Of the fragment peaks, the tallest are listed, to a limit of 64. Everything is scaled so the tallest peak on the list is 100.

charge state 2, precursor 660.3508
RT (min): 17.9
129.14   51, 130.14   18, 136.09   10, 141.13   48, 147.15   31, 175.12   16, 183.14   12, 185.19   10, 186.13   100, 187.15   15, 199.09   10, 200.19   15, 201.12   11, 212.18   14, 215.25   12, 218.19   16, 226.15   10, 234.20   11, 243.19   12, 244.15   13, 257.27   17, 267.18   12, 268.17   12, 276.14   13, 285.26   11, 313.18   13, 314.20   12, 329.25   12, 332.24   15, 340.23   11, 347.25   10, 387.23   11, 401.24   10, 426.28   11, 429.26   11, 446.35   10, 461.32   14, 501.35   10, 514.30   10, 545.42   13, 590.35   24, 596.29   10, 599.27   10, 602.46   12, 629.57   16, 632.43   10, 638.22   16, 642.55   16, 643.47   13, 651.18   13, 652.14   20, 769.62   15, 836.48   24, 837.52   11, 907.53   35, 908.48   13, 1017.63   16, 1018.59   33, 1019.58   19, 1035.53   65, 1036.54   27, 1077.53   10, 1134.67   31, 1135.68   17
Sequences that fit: {"(cam)-KVQAFVEENAK": "85%"}
Modifications: carbamidomethylation on the N-terminus
Theoretical neutral mass: 1318.6881 Da
Share of listed intensity explained: 47%
Cleavages seen: 9 of 10
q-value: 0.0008
Interpreted peaks: y1+ 147.15; y2+ 218.19; y3+ 332.24; y4+ 461.32; y5+ 590.35; y7+ 836.48; y8+ 907.53; y9+ 1035.53; y10+ 1134.67; b1+ 186.13; b2+ 285.26; y1-H2O+ 129.14; y2-H2O+ 200.19; b2-H2O+ 267.18; b2-NH3+ 268.17; a2+ 257.27; y7+ 13C 837.52; y8+ 13C 908.48; y9+ 13C 1036.54; y10+ 13C 1135.68

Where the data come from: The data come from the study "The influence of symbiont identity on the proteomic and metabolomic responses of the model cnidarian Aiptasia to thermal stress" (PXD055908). Organism: Exaiptasia diaphana. Recorded for this sample: material: host tissue fraction (symbionts removed). Proteins were subjected to digestion with trypsin. Peptides were fragmented with HCD and the spectra were recorded on Orbitrap Fusion Lumos. Fragment masses are of low resolution, good to about 0.5 m/z.